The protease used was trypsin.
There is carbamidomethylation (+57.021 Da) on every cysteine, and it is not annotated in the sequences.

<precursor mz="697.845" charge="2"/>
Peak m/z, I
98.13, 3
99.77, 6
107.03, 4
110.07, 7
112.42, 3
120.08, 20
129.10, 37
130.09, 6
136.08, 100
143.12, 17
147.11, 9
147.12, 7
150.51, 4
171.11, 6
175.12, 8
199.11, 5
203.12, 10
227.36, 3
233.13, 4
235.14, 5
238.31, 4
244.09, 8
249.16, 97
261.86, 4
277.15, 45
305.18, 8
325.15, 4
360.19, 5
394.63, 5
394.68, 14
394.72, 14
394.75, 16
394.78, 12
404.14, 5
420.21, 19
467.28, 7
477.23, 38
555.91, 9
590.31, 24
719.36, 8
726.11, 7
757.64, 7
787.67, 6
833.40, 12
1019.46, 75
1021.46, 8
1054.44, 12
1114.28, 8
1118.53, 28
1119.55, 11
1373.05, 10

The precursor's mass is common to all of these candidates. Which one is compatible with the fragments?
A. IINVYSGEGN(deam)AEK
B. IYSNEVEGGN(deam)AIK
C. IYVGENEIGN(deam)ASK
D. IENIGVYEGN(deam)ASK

Which one? C, IYVGENEIGN(deam)ASK. b and y ions matched to peaks: 2 for A, 4 for B, 10 for C and 4 for D.

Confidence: very high, 98%
What each peak is:
* 136.08 = immonium Y
* 249.16 = a2
* 1019.46 = y10
* 277.15 = b2
* 477.23 = y5
* 129.10 = y1-H2O
* 1118.53 = y11
* 590.31 = y6
* 420.21 = y4
* 143.12 = IG-CO internal
* 833.40 = y8
* 147.11 = y1
* 244.09 = EN internal
* 305.18 = y3
* 719.36 = y7
* 171.11 = IG internal
* 130.09 = y1-NH3